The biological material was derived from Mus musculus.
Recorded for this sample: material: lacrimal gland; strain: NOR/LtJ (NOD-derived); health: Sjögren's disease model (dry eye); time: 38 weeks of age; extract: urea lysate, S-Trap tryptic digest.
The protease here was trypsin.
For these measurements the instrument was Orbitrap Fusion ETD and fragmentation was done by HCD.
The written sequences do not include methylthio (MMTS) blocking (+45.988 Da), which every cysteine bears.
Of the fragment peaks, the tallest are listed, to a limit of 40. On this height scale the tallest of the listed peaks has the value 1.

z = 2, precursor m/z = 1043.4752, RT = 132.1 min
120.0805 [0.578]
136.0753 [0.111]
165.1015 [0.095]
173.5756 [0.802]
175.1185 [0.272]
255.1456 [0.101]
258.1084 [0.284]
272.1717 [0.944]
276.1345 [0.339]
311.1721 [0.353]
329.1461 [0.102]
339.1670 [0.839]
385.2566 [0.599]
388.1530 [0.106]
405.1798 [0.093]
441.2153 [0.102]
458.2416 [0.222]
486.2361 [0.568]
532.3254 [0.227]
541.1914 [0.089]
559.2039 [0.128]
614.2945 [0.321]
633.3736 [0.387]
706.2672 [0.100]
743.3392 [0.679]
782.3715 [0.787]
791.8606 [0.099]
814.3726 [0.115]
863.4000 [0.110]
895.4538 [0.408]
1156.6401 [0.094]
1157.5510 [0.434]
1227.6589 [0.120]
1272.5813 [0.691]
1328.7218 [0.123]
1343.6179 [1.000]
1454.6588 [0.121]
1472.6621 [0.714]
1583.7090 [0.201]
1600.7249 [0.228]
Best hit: (-17.03)-QNLFQEADDFLCTFLPR
Certainty: almost certain, 99%
Theoretical neutral mass: 2084.9336 Da
Error: +1.1 ppm
Backbone bonds with an ion: 13 of 16
Taxon: Mus musculus
Measured neutral mass: 2084.936 Da
Residues the ladder does not order: Q1-L3, D9-F10
Interpreted peaks:
120.0805 immonium F
175.1185 y1
255.1456 y2-NH3
258.1084 internal-QE
272.1717 y2
276.1345 internal-FQ
311.1721 a3
329.1461 internal-QEA
339.1670 b3
385.2566 y3
405.1798 internal-FQE
458.2416 a4
486.2361 b4
532.3254 y4
614.2945 b5
633.3736 y5
743.3392 b6
782.3715 y6
791.8606 y13-H2O++
814.3726 b7
895.4538 y7
1157.5510 y9
1272.5813 y10
1343.6179 y11
1454.6588 y12-H2O
1472.6621 y12
1600.7249 y13